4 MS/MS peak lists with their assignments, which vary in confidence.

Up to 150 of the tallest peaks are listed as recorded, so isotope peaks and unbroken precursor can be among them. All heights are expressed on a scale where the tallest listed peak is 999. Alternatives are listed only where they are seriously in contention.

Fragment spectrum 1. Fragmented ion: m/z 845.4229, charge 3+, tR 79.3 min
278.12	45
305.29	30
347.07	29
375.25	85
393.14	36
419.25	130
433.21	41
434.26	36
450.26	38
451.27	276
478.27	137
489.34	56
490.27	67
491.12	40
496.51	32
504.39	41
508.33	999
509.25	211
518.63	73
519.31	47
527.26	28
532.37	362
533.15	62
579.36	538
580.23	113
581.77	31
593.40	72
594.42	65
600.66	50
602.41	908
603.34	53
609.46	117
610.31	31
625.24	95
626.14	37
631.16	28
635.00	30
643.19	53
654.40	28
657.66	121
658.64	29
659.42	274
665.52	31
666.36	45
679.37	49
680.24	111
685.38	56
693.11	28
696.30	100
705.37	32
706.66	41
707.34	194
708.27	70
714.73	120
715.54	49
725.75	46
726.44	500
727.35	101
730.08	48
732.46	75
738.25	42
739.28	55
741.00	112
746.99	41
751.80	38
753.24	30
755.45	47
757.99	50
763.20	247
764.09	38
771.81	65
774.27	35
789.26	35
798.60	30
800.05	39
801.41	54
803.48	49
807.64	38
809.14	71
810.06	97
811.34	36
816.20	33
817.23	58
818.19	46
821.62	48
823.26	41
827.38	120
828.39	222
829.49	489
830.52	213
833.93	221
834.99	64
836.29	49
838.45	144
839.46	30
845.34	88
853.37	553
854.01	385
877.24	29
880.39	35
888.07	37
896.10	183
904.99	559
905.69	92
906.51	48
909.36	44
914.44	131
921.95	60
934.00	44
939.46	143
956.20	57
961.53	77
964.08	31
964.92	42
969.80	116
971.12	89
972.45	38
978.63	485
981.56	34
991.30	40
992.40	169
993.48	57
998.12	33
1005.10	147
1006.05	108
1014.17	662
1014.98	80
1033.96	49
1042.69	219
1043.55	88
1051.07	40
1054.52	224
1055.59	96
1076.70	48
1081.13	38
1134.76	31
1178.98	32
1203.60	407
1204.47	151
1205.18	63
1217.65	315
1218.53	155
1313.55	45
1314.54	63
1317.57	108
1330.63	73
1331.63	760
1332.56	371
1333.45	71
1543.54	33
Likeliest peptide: [TMTpro]-TSTIMTDYNPNYCFAGK[TMTpro] - 99%
Error: -0.4 ppm
Bonds covered: 14 of 16
Precursor neutral mass: 2533.247 Da
Interpreted peaks: 451.27 = y1; 490.27 = y2-H2O; 508.33 = y2; 509.25 = y2 isotope; 579.36 = y3; 580.23 = y3 isotope; 602.41 = y8^2; 609.46 = b8^2; 659.42 = y9^2; 707.34 = b4; 708.27 = b4 isotope; 714.73 = b10^2; 726.44 = y4; 727.35 = y4 isotope; 741.00 = y10^2; 829.49 = y5; 830.52 = y5 isotope; 838.45 = b5; 839.46 = b5 isotope; 853.37 = b12^2; 896.10 = b13-H2O^2; 904.99 = b13^2; 914.44 = y13^2; 939.46 = b6; 971.12 = y14^2; 978.63 = b14^2; 992.40 = y6; 993.48 = y6 isotope; 1005.10 = b15-H2O^2; 1014.17 = b15^2; 1042.69 = b16^2; 1054.52 = b7; 1055.59 = b7 isotope; 1203.60 = y8; 1204.47 = y8 isotope; 1217.65 = b8; 1218.53 = b8 isotope; 1317.57 = y9; 1331.63 = b9; 1332.56 = b9 isotope

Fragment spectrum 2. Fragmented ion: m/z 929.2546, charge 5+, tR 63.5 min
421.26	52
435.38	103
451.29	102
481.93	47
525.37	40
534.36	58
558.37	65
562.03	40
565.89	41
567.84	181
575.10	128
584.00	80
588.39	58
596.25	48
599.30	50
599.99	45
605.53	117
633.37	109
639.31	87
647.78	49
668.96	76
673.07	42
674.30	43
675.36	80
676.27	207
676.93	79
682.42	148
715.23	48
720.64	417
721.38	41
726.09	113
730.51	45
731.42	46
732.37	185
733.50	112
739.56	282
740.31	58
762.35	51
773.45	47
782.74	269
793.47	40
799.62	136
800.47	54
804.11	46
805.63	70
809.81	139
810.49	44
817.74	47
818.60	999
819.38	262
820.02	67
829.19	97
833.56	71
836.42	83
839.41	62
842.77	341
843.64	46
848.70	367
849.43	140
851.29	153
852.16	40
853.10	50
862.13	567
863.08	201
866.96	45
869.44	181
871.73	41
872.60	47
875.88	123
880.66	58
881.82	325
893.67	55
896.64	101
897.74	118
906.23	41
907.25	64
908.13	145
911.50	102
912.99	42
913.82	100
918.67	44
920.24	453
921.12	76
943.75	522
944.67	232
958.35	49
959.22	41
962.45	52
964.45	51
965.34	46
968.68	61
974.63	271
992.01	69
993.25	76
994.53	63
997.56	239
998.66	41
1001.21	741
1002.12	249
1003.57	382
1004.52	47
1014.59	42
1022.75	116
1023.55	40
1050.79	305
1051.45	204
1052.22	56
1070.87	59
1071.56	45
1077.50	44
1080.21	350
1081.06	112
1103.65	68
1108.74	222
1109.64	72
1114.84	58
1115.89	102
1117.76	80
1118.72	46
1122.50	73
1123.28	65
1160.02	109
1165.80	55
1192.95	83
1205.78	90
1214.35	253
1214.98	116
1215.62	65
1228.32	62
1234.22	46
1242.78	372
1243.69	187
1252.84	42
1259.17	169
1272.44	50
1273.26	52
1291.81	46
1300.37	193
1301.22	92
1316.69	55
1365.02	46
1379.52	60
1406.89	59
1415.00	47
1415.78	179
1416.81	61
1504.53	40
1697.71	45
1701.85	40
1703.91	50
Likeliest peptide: [TMTpro]-QSPDHPTVGAGVLHITEN[Deamidated]GPTEVDYSPSDMQDSSLSHK[TMTpro] - 75%
Precursor neutral mass: 4641.237 Da
Interpreted peaks: 435.38 = b5^2; 451.29 = y1; 584.00 = b8^2; 588.39 = y2; 675.36 = y3; 676.27 = b11^2; 726.09 = b12^2; 732.37 = b4; 733.50 = b4 isotope; 739.56 = b19^3; 782.74 = b13^2; 818.60 = y12^2; 848.70 = b22^3; 851.29 = b14^2 or b5-H2O; 862.13 = y13^2; 869.44 = b5; 881.82 = b23^3; 920.24 = b24^3; 943.75 = y23^3 or y14^2; 962.45 = y6; 1001.21 = y15^2; 1003.57 = b26^3; 1022.75 = b17^2; 1050.79 = y16^2; 1077.50 = y7; 1080.21 = b18^2; 1108.74 = b19^2; 1192.95 = y31^3; 1205.78 = y8; 1214.35 = y19^2; 1242.78 = y20^2; 1300.37 = y21^2

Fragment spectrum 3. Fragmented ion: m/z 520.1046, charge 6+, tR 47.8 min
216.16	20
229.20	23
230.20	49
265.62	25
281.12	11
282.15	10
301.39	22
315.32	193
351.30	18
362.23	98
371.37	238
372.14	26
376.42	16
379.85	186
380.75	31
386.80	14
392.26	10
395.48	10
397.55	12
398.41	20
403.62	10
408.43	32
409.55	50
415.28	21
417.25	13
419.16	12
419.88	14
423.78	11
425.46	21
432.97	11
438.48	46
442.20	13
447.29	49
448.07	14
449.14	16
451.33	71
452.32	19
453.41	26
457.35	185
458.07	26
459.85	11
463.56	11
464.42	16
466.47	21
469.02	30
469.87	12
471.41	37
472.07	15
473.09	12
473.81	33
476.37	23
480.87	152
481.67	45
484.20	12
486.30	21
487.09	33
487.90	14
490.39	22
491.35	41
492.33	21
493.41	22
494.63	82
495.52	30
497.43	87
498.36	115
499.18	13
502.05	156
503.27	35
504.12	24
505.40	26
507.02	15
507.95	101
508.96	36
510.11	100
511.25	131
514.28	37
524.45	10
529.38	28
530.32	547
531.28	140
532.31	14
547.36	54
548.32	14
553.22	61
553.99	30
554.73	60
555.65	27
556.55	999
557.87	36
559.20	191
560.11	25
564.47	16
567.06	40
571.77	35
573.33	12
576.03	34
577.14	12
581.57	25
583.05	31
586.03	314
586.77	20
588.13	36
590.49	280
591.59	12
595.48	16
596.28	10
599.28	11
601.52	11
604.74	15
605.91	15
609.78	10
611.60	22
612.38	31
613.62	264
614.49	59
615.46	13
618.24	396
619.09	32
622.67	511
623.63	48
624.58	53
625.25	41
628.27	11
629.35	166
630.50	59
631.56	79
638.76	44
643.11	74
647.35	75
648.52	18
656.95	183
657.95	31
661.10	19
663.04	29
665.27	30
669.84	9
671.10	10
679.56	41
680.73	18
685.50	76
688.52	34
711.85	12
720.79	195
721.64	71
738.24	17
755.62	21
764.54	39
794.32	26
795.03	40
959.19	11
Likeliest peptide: [TMTpro]-GPAVEGGHVNM[Oxidation]AFSQSNPPSELHK[TMTpro] isolated at M+1 - 85% / [TMTpro]-GPAVEGGHVN[Deamidated]M[Oxidation]AFSQSNPPSELHK[TMTpro] - 5%
Bonds covered: 10 of 23
Precursor neutral mass: 3114.584 Da (M+1 peak)
Interpreted peaks for the first candidate: 315.32 = b4^2; 362.23 = b1; 379.85 = b5^2; 451.33 = y1; 452.32 = y1 isotope; 507.95 = y6^2; 530.32 = b3; 531.28 = b3 isotope; 556.55 = y7^2; 559.20 = y12^3; 613.62 = y8^2; 629.35 = b4; 630.50 = b4 isotope; 656.95 = y9^2; 720.79 = b12^2 or y10^2

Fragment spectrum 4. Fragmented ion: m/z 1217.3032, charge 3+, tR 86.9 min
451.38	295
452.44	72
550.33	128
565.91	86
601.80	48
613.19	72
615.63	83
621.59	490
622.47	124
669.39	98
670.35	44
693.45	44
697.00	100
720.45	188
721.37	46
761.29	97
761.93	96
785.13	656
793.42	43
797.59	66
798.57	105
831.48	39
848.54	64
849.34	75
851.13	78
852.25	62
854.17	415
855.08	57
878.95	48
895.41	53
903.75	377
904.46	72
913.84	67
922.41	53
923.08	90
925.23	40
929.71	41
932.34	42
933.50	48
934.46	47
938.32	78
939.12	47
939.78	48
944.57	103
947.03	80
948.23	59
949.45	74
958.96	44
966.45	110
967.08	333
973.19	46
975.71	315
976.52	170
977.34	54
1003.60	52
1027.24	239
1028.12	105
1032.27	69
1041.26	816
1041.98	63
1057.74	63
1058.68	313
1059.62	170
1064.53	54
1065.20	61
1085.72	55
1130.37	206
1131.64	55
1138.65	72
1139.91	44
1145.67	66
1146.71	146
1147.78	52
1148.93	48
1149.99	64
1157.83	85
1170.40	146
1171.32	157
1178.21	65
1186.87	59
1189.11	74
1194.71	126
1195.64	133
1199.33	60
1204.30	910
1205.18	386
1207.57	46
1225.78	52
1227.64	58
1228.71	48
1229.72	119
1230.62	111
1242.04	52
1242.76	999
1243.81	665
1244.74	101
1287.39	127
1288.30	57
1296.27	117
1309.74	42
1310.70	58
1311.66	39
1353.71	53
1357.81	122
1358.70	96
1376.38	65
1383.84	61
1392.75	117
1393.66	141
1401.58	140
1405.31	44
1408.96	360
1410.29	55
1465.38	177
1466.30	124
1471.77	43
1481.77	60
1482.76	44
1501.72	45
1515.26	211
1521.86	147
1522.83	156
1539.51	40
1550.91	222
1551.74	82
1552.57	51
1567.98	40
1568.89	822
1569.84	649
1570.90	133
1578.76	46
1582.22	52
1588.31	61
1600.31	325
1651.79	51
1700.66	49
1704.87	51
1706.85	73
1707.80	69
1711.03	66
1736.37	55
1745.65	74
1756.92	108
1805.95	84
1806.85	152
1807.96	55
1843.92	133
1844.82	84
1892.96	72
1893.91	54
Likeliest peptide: [TMTpro]-GLGHGAFGEVYEGQVSGMPN[Deamidated]DPSPLQVAVK[TMTpro] - 50% / [TMTpro]-GLGHGAFGEVYEGQVSGMPNDPSPLQ[Deamidated]VAVK[TMTpro] - 15% / [TMTpro]-GLGHGAFGEVYEGQ[Deamidated]VSGMPNDPSPLQVAVK[TMTpro] - 5%
Precursor neutral mass: 3648.888 Da
Interpreted peaks for the first candidate: 451.38 = y1; 452.44 = y1 isotope; 550.33 = y2; 565.91 = b9^2; 615.63 = b10^2; 621.59 = y3; 622.47 = y3 isotope; 669.39 = b4; 670.35 = b4 isotope; 697.00 = b11^2; 720.45 = y4; 721.37 = y4 isotope; 761.29 = b12^2; 797.59 = b6; 831.48 = y5-NH3; 848.54 = y5; 854.17 = b14^2; 903.75 = b15^2; 923.08 = y15^2; 944.57 = b7 or y6-NH3; 947.03 = b16^2; 966.45 = b17-H2O^2; 975.71 = b17^2; 1041.26 = b18^2; 1058.68 = y7; 1059.62 = y7 isotope; 1065.20 = y18^2; 1145.67 = y8; 1195.64 = b21-H2O^2; 1204.30 = b21^2; 1229.72 = b10; 1230.62 = b10 isotope; 1242.76 = y9; 1243.81 = y9 isotope; 1353.71 = y23^2; 1357.81 = y10; 1358.70 = y10 isotope; 1392.75 = b11; 1401.58 = b25^2; 1515.26 = b27^2; 1521.86 = b12; 1522.83 = b12 isotope; 1550.91 = b28^2 or y27-H2O^2; 1569.84 = y12; 1570.90 = y12 isotope; 1578.76 = b13; 1588.31 = y28^2; 1600.31 = b29^2; 1706.85 = b14; 1707.80 = b14 isotope; 1805.95 = b15; 1892.96 = b16; 1893.91 = b16 isotope

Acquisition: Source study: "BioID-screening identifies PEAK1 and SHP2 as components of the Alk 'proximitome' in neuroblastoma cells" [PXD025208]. The biological source of the sample is Homo sapiens. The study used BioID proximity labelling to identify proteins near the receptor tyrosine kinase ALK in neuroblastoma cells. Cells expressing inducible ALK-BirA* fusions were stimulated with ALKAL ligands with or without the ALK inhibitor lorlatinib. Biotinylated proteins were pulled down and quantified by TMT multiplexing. Conditions of this sample: strain: neuroblastoma cell line expressing inducible ALK-BirA*; material: cells; extract: streptavidin pull-down of biotinylated proteins. Cleaved with trypsin. Fragmentation was carried out by CID, with Orbitrap Fusion Lumos as the instrument. Expect fragment mass errors of up to 0.5 m/z.